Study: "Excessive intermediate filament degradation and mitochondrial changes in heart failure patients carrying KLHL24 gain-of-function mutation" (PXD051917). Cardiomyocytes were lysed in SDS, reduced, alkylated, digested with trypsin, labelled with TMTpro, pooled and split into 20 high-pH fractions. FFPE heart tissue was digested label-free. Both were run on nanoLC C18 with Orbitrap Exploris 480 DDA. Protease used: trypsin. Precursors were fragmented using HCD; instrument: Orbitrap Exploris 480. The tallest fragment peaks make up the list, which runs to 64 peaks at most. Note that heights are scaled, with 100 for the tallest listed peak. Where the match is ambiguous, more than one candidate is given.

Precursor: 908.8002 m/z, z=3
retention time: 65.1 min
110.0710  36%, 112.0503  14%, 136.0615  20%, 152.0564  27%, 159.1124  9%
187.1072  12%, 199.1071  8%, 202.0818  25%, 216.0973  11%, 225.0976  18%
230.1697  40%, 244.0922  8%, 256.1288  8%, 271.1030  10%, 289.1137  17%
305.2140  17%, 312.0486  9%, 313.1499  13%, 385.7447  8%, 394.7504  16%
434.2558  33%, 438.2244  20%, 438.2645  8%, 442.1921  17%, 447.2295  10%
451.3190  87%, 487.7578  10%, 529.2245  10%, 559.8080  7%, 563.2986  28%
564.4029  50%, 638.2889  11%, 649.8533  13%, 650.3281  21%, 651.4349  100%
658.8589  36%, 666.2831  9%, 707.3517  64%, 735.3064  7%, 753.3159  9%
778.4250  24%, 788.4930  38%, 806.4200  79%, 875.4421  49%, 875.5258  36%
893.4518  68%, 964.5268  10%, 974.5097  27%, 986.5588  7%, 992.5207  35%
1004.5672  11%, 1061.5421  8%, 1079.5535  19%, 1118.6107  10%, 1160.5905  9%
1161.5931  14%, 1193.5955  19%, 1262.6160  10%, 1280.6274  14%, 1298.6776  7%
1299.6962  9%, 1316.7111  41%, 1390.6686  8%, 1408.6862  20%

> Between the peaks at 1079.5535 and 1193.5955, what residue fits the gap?
The residue matching the gap of 114.0420 is asparagine (N), residue mass 114.0429.

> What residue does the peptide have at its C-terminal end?
Lysine [K].

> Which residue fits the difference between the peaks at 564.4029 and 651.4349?
That is a gap of 87.0320, so it matches serine (S) (residue mass 87.0320).

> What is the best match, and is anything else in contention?
[+304.2071]-EESGVSVSNSQPTNESHSIK[+304.2071], probability 99%

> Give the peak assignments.
110.0710 immonium H, 159.1124 int(VS-CO), 187.1072 int(VS), 199.1071 int(PT), 202.0818 int(SN), 216.0973 int(SQ), 225.0976 int(SH), 244.0922 int(NE), 271.1030 int(SNS-H2O), 289.1137 int(SNS), 305.2140 tag ion, 313.1499 int(SQP), 385.7447 y4-H2O++, 394.7504 y4++, 434.2558 b1, 438.2645 y5++, 442.1921 int(PTNE), 451.3190 y1, 529.2245 int(PTNES), 559.8080 y7++, 563.2986 b2, 564.4029 y2, 649.8533 y9-H2O++, 650.3281 b3, 651.4349 y3, 658.8589 y9++, 666.2831 int(PTNESH), 707.3517 b4, 778.4250 a5, 788.4930 y4, 806.4200 b5, 875.4421 b6-H2O, 875.5258 y5, 893.4518 b6, 964.5268 a7, 974.5097 b7-H2O, 986.5588 y6-H2O, 992.5207 b7, 1004.5672 y6, 1061.5421 b8-H2O, 1079.5535 b8, 1118.6107 y7, 1193.5955 b9, 1262.6160 b10-H2O, 1280.6274 b10, 1316.7111 y9, 1390.6686 b11-H2O, 1408.6862 b11

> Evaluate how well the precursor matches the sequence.
The calculated value is m/z 908.8026, and the resulting error is -2.6 ppm.

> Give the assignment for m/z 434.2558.
At m/z 434.2558: b1, corresponding to the first residue (E), charge 1+.